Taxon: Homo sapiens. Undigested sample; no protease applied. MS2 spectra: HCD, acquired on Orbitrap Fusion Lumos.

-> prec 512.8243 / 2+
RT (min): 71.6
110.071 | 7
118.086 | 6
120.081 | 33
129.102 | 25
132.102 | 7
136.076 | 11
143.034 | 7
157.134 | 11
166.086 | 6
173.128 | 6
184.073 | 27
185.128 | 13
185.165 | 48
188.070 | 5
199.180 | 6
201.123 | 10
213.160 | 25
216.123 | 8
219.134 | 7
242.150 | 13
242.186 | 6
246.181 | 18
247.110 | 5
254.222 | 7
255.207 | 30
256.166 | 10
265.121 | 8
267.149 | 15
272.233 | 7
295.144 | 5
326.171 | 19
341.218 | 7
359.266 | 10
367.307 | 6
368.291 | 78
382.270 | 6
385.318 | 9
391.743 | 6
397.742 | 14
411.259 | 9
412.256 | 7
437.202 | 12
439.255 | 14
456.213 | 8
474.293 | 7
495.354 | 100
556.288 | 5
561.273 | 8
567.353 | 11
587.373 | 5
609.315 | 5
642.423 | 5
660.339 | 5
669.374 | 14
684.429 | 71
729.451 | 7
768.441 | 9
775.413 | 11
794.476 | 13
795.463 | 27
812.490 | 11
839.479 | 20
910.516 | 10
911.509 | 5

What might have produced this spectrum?
VLQPLDIKV
Chance of being right: 99%
Alternatives: none found

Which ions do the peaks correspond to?
118.086 is y1, 185.165 is a2, 213.160 is b2, 246.181 is y2, 326.171 is internal-PLD, 341.218 is b3, 359.266 is y3, 397.742 is y7-H2O^2, 439.255 is internal-PLDI, 474.293 is y4, 567.353 is internal-PLDIK, 587.373 is y5, 684.429 is y6, 794.476 is y7-H2O, 795.463 is y7-NH3, 812.490 is y7
Further peaks fit a co-eluting peptide: IAAVIARFY (2+), giving 185.128 is b2, 256.166 is b3, 556.288 is y4, 669.374 is y5, 768.441 is y6, 839.479 is y7, 910.516 is y8